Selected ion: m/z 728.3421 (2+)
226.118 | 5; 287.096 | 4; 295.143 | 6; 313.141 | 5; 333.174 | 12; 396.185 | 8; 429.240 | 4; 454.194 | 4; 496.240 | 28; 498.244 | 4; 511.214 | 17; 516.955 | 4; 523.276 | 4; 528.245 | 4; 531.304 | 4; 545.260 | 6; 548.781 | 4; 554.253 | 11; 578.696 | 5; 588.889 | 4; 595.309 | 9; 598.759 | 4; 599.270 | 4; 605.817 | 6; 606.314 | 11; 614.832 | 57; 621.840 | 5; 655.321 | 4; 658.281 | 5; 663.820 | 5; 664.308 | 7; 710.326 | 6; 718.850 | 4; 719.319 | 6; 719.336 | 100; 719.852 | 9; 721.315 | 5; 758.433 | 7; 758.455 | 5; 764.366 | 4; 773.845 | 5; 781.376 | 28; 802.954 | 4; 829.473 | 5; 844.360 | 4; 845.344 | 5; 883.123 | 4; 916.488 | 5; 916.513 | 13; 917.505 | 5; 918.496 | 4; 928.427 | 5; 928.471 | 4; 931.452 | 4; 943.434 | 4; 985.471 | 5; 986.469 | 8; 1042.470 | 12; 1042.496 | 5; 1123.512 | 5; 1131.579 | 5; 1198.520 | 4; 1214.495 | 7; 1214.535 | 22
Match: QIGDGGFGEVYEGK, almost certain, 99%
PTMs: none
Formula: C64H94N16O23
Precursor error: +1.3 ppm
Matched intensity: 48%
Cleavages seen: 9 of 13
Protein's organism: Candidatus Lokiarchaeum
Measured neutral mass: 1454.670 Da
Order not shown by the fragments: G3-D4, G8-E9, E12-K14
Ion assignments:
333.174,y3
496.240,y4
595.309,y5
781.376,y7
928.427,y8
985.471,y9
1042.496,y10
1214.535,y12
664.308,y13^2
528.245,b6
1123.512,b11
598.759,y12-18^2
396.185,b4-18
454.194,b5-17
511.214,b6-17
658.281,b7-17
844.360,b9-17
943.434,b10-17
719.336,p-18^2

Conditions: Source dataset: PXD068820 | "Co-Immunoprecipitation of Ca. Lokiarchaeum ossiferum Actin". The biological material was derived from Candidatus Lokiarchaeum ossiferum. Recorded for this sample: material: formaldehyde-crosslinked cell lysate; treatment: anti-Lokiactin antibody pull-down; extract: immunoprecipitation, on-bead digest. The sample was digested using trypsin. What were the spectra measured on? timsTOF HT.